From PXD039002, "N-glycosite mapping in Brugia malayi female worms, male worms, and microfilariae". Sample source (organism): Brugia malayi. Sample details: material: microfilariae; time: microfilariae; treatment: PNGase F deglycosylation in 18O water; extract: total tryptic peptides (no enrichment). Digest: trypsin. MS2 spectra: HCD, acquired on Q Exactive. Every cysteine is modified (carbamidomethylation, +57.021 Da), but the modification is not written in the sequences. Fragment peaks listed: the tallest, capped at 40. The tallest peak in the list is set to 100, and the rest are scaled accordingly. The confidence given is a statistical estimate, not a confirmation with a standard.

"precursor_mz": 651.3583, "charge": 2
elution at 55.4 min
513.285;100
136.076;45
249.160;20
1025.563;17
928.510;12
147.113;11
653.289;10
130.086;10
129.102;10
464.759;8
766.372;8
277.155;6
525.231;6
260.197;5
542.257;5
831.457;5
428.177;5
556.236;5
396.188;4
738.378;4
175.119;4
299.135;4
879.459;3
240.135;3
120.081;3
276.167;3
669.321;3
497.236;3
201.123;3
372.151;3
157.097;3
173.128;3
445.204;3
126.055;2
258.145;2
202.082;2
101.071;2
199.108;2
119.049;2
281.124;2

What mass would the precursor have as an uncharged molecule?
Applying (m/z − 1.00728) × 2 yields 1300.702 Da.

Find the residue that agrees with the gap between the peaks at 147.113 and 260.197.
Difference 113.084, in line with leucine or isoleucine (L/I) (residue mass 113.084).

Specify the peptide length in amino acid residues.
The peptide has 11 residues.

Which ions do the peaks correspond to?
101.071: immonium Q | 129.102: y1-H2O | 130.086: y1-NH3 | 136.076: immonium Y | 147.113: y1 | 202.082: internal-SN | 249.160: a2 | 260.197: y2 | 277.155: b2 | 281.124: internal-PSN-H2O | 299.135: internal-PSN | 372.151: internal-NEQ | 396.188: internal-PPSN | 428.177: internal-PSNE | 464.759: y8^2 | 513.285: y9^2 | 525.231: internal-PPSNE | 556.236: internal-PSNEQ | 653.289: internal-PPSNEQ | 669.321: internal-PSNEQI | 831.457: y7 | 928.510: y8 | 1025.563: y9

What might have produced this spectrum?
YLPPSNEQILK (confident, 99%)

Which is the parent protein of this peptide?
Asparagine--tRNA ligase, cytoplasmic (Bma-nars-1.6, A0A4E9FJW9), residues 631 to 641; it is shared, with other genes numbering 6.

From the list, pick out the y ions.
y1, y2, y7, y8 and y9.

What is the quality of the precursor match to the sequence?
The theoretical value, m/z 651.3586, yields a relative error of -0.5 ppm.